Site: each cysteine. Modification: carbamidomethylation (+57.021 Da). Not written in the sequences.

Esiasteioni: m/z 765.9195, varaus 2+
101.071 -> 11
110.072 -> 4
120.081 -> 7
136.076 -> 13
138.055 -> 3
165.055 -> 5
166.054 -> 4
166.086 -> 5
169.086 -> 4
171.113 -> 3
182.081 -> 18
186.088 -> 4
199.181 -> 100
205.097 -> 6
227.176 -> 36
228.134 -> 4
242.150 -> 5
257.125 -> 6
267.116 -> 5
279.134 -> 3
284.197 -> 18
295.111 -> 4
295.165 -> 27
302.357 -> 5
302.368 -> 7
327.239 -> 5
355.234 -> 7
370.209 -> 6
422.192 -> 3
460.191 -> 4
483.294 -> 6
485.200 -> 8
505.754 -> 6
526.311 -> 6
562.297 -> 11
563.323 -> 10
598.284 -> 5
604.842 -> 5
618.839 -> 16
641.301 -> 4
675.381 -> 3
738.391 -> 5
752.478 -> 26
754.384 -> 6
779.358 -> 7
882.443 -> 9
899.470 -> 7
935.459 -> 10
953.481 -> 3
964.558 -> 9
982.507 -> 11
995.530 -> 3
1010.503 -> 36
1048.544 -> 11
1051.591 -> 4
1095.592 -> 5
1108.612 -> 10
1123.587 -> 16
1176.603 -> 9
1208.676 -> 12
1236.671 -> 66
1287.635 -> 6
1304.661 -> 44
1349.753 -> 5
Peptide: LIGAQLRPDSGQIY [99%]
PTMs: none
Error: +2.8 ppm
Intensity explained: 70%
Backbone bonds with an ion: 11 of 13
Measured neutral mass: 1529.824 Da
Peptide ends: one end was not made by the enzyme
Annotation:
101.071	imm Q
136.076	imm Y
171.113	internal IG
182.081	y1
186.088	internal GQ
199.181	a2
227.176	b2
242.150	internal QL
257.125	internal GAQ
284.197	b3
295.165	y2
327.239	a4
355.234	b4
370.209	internal IGAQ
483.294	b5
485.200	internal PDSGQ
598.284	internal PDSGQI
618.839	b12²⁺
675.381	b13²⁺
752.478	b7
779.358	y7
935.459	y8
964.558	b9
1048.544	y9
1051.591	b10
1108.612	b11
1176.603	y10
1208.676	a12
1236.671	b12
1287.635	y12-NH3
1304.661	y12
1349.753	b13

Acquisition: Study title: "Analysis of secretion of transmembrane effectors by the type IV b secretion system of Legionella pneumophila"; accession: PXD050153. The sample under study is from Legionella pneumophila. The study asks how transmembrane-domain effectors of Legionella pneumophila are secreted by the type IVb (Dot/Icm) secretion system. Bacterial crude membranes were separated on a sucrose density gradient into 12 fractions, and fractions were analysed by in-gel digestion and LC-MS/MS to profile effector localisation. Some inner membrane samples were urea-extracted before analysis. Enzyme: trypsin. Fragment spectra were generated by HCD and measured on Q Exactive.